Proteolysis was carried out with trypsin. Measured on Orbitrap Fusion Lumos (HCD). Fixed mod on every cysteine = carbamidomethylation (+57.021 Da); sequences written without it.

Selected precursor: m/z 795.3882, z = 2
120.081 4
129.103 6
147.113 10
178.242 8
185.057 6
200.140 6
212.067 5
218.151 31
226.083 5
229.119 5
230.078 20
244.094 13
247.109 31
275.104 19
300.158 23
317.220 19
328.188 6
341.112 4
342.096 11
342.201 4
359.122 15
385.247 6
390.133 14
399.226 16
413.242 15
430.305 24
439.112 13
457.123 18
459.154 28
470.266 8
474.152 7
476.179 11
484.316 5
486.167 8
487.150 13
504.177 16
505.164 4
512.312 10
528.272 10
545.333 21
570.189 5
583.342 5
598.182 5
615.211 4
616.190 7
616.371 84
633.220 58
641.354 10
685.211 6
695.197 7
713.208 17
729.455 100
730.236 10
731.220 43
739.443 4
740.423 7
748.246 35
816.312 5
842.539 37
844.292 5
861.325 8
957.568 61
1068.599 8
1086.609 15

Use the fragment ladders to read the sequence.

Since the precursor at m/z 795.3882 has charge 2+, its neutral mass is 1588.762 Da.

The y series is read from the C-terminus and starts from water plus a proton (19.018):
y1 147.113: +128.095 = K
y2 218.151: +71.038 = A
y3 317.220: +99.069 = V
y4 430.305: +113.085 = L/I
y5 545.333: +115.028 = D
y6 616.371: +71.038 = A
y7 729.455: +113.084 = L/I
y8 842.539: +113.084 = L/I
y9 957.568: +115.029 = D
y10 1086.609: +129.041 = E
Between the last y ion and the whole peptide (MH+): 503.16 = residues left unassigned

Beginning at a proton (1.007), read the b ions from the N-terminus:
b ion 275.104: +274.097 = residues left unassigned
b ion 390.133: +115.029 = D
b ion 504.177: +114.044 = N
b ion 633.220: +129.043 = E
b ion 748.246: +115.026 = D
b ion 861.325: +113.079 = L/I

What the steps support is (274.097 Da)DNEDLLADLVAK; they leave the rest open. Leu and Ile weigh the same, so both are written L.

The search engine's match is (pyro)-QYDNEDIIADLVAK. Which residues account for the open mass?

- (pyro)-QY: calculated 274.095, observed 274.097
Peptide mass: 1588.762 Da (calculated).

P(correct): 0.99
Peaks accounted for: y1 147.113; y2 218.151; y3 317.220; y4 430.305; y5 545.333; y6 616.371; y7 729.455; y8 842.539; y9 957.568; y10 1086.609; b2 275.104; b3 390.133; b4 504.177; b5 633.220; b6 748.246; b7 861.325; y1-H2O 129.103; y2-H2O 200.140; y10-H2O 1068.599; b4-H2O 486.167; b4-NH3 487.150; b5-H2O 615.211; b5-NH3 616.190; b6-H2O 730.236; b6-NH3 731.220; a2 247.109; a4 476.179; internal NE-H2O 226.083; internal DI 229.119; internal DN 230.078; internal NE 244.094; internal IAD 300.158; internal DLV 328.188; internal DNE-H2O 341.112; internal DNE 359.122; internal ADLV 399.226; internal DIIA 413.242; internal DNED 474.152